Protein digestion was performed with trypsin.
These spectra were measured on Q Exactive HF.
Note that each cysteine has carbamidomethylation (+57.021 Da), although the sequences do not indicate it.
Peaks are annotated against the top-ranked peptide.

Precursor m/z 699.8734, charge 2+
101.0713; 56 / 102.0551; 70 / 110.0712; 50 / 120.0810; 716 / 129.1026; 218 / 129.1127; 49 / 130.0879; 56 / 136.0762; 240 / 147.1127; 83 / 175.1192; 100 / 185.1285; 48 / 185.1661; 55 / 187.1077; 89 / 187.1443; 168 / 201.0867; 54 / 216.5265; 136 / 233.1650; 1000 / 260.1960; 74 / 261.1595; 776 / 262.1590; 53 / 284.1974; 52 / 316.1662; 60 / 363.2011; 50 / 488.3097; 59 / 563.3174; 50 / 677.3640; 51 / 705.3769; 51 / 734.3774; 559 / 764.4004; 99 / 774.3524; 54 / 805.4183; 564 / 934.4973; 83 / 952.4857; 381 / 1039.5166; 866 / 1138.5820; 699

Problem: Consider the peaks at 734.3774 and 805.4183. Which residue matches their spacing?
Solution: Observed difference: 71.0409. Matching residue: alanine (A). Residue mass: 71.0371.

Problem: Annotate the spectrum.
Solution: 175.1192 (y1 +R), 363.2011 (y3 +TS), 563.3174 (y5 +TV), 677.3640 (y6 +N), 734.3774 (y7 +G), 805.4183 (y8 +A), 952.4857 (y9 +F), 1039.5166 (y10 +S), 1138.5820 (y11 +V), 261.1595 (b2 +FI), 233.1650 (a2), 187.1077 (int VS), 120.0810 (Imm-F), 129.1127 (Imm-R)

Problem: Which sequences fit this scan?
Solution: FIVSFAGNTVTSR
Certainty: 99%

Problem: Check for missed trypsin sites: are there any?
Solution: No missed cleavages.

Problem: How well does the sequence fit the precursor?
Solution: Theory gives m/z 699.8724; the error is then +1.4 ppm.